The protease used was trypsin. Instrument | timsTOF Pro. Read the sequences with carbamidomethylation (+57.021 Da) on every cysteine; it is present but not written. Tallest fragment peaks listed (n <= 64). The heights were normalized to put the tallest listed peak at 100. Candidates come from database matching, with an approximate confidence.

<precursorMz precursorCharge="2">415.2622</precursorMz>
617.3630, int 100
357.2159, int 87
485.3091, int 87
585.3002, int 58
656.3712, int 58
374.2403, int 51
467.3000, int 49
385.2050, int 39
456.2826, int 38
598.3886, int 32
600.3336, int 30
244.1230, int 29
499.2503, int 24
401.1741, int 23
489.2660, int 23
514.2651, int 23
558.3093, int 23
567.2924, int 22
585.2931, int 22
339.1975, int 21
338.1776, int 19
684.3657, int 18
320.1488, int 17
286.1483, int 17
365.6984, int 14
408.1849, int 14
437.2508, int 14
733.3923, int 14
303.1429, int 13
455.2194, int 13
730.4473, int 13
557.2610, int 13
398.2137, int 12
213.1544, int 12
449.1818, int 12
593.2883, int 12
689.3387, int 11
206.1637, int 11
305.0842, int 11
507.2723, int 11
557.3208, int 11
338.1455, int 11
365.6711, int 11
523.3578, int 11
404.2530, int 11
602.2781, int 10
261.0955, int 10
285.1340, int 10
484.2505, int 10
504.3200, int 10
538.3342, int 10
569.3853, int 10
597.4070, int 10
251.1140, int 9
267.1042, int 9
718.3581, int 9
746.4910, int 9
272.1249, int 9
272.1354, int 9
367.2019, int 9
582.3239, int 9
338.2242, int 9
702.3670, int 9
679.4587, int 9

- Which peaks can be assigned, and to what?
  374.2403 (y3) | 489.2660 (y4) | 617.3630 (y5) | 730.4473 (y6) | 456.2826 (b4) | 357.2159 (y3-NH3) | 600.3336 (y5-NH3) | 485.3091 (int KDLK)

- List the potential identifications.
  - VIKDLKN 95%